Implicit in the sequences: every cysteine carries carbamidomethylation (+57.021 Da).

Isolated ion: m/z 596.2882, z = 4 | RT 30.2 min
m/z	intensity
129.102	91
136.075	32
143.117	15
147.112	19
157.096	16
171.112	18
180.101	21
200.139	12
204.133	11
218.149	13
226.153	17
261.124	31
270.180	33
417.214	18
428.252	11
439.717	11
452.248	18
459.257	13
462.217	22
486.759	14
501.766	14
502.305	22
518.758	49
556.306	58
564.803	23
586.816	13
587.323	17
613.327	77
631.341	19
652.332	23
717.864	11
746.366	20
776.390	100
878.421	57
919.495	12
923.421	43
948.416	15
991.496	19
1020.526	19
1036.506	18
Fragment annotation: y1 = 147.112 | y2 = 218.149 | y4 = 452.248 | y6 = 652.332 | y8 = 878.421 | y8^2 = 439.717 | y9 = 991.496 | y13^2 = 717.864 | b2 = 226.153 | b4 = 502.305 | b5 = 631.341 | b6 = 746.366 | b8 = 948.416 | y1-18 = 129.102 | y2-18 = 200.139 | y11-18^2 = 586.816 | b5-18 = 613.327 | immonium Y = 136.075 | y11-18^2 13C = 587.323
Best hit: KPYIEDSDEDAKLPEAEYAAK
How sure: very strong
Elemental formula: C105H160N24O39; Theoretical neutral mass: 2381.1275 Da; Error: -1.6 ppm; Explained intensity: 47%; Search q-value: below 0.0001; Protein match: Ubiquitin carboxyl-terminal hydrolase (usp-4, V6CJY2); Protein's organism: Caenorhabditis elegans; Measured neutral mass: 2381.124 Da; Stretches of unproven order: K1-P2, Y3-I4, S7-D8, E9-K12, P14-E15, A16-E17, Y18-A19

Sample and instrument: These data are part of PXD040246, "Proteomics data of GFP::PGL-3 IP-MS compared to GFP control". Sample organism: Caenorhabditis elegans. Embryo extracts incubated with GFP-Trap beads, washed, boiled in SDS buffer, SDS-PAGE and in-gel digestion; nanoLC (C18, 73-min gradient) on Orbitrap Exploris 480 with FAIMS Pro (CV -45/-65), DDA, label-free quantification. Sample details: material: embryos; treatment: heat stress (26 °C); extract: GFP-Trap immunoprecipitation. The proteins were cleaved with trypsin. MS instrument: Orbitrap Exploris 480 | fragmentation: HCD.